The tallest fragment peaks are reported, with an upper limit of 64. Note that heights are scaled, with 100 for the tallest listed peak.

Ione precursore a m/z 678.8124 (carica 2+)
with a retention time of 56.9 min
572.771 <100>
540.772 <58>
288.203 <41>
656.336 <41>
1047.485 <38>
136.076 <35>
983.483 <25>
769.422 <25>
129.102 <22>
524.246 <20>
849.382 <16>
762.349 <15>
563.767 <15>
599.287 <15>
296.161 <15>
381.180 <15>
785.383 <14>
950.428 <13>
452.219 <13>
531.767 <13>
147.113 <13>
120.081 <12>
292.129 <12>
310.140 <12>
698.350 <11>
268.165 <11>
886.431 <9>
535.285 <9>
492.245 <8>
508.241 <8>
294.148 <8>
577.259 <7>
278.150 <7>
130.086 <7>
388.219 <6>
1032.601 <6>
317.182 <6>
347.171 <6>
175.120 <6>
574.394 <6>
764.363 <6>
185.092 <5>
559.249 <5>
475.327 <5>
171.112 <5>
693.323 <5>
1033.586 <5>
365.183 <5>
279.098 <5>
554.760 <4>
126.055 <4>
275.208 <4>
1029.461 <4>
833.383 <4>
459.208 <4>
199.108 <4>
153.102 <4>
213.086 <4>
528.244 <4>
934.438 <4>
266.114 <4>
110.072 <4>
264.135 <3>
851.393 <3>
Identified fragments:
y1 +K: 147.113
y2 +M(ox): 294.148
y3 +S: 381.180
y4 +A: 452.219
y5 +F: 599.287
y6 +Y: 762.349
y7 +S: 849.382
y8 +T: 950.428
y9 +P: 1047.485
y9^2: 524.246
y10^2 +P: 572.771
b2 +(pyro)-QT: 213.086
b3 +P: 310.140
b5 +PT: 508.241
y1-H2O: 129.102
y1-NH3: 130.086
y3-CH4SO: 317.182
y4-CH4SO: 388.219
y5-CH4SO: 535.285
y6-CH4SO: 698.350
y7-CH4SO: 785.383
y8-CH4SO: 886.431
y9-CH4SO: 983.483
y9-CH4SO^2: 492.245
y10-CH4SO^2: 540.772
y10-H2O^2: 563.767
b3-H2O: 292.129
b6-H2O: 577.259
a2: 185.092
internal-TP-CO: 171.112
internal-TP: 199.108
internal-TPP-H2O: 278.150
internal-TPP: 296.161
internal-PPTSYF: 693.323
imm F: 120.081
imm Y: 136.076
Call: (pyro)-QTPPTSYFASM(ox)K [secure]
Molecular formula: C61H89N13O20S
Calculated mass: 1355.6068 Da
Precursor mass error: +2.6 ppm
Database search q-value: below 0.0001
Protein match: alanine--glyoxylate transaminase (SMACR_02504, A0A8S8ZFM6)
Observed mass: 1355.610 Da
Residues the ladder does not order: Q1-T2

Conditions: The sample originates from Sordaria macrospora. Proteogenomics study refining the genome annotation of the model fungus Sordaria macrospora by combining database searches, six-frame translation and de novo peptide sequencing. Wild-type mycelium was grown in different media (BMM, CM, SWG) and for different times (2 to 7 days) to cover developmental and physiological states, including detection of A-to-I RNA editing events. Conditions of this sample: strain: R19027 (wild type); genotype: wild type; genome: PRJNA391581; material: mycelium; time: 7 days; medium: BMM liquid medium; method: trypsin digestion, pH 8. Digestion protease: trypsin.